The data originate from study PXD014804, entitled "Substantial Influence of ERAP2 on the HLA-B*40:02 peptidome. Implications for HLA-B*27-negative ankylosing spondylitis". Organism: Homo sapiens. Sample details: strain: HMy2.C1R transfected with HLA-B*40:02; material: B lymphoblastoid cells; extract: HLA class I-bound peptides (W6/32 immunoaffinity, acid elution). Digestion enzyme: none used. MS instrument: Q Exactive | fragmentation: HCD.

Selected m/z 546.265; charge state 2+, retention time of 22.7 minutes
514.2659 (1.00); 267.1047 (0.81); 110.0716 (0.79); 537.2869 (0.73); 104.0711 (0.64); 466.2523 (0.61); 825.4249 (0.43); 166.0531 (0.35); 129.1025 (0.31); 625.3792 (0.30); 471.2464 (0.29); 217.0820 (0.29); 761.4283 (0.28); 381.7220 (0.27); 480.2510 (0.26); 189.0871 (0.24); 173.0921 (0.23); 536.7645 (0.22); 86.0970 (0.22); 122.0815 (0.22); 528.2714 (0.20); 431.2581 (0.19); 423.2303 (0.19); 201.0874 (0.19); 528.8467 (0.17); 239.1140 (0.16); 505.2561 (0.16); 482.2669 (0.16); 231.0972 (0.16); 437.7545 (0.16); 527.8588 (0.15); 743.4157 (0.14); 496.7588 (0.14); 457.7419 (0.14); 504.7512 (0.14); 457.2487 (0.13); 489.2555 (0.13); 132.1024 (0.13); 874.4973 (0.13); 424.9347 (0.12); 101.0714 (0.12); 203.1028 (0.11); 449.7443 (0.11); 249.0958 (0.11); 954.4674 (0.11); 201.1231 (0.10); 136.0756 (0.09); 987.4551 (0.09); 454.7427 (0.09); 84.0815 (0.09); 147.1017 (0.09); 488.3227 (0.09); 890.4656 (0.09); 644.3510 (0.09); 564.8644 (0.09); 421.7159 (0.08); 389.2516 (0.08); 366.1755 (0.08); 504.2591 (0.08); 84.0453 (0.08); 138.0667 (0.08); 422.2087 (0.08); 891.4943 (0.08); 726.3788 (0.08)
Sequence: DTQRPQVTM(ox)
Conf.: 55%
Other candidates: SEMKHLVTM(ox) (prob. 5%)
More than one sequence is compatible with the scan.
Precursor neutral mass: 1090.515 Da
Ions assigned, assuming the first:
| m/z | ion |
|---|---|
| 514.2659 | p-CH4SO++ |
| 267.1047 | y2 |
| 825.4249 | b7 |
| 166.0531 | y1 |
| 217.0820 | b2 |
| 189.0871 | a2 |
| 101.0714 | Imm-Q |
| 203.1028 | y2-CH4SO |
| 366.1755 | y3 |
| 84.0453 | Imm-Q-NH3 |